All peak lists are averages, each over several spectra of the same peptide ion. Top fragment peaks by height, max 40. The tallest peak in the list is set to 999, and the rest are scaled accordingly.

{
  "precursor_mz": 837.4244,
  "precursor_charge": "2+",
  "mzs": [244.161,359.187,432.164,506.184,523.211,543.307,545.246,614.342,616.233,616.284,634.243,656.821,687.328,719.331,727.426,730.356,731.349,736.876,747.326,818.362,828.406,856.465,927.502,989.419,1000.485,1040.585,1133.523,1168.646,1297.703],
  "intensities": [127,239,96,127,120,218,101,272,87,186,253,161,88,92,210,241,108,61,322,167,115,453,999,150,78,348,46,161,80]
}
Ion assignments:
244.161 → y2 +PK
359.187 → y3 +D
543.307 → y5 +AI
614.342 → y6 +A
727.426 → y7 +L
856.465 → y8 +E
927.502 → y9 +A
1040.585 → y10 +L
1168.646 → y11 +Q
506.184 → b5
634.243 → b6 +Q
747.326 → b7 +L
818.362 → b8 +A
616.233 → b6-H2O
719.331 → a7
828.406 → precursor-H2O(2+)
432.164 → internal SSEQ
Sequence: AMSSEQLAELAAIDPK
Certainty: firm
Molecular formula: C71H120N18O26S
Calculated monoisotopic mass: 1672.8342 Da
Intensity explained: 75%
Residues whose order the peaks leave open: A1-E5, A12-I13, P15-K16

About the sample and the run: The sample was taken from Zea mays. Dissociation method: CID.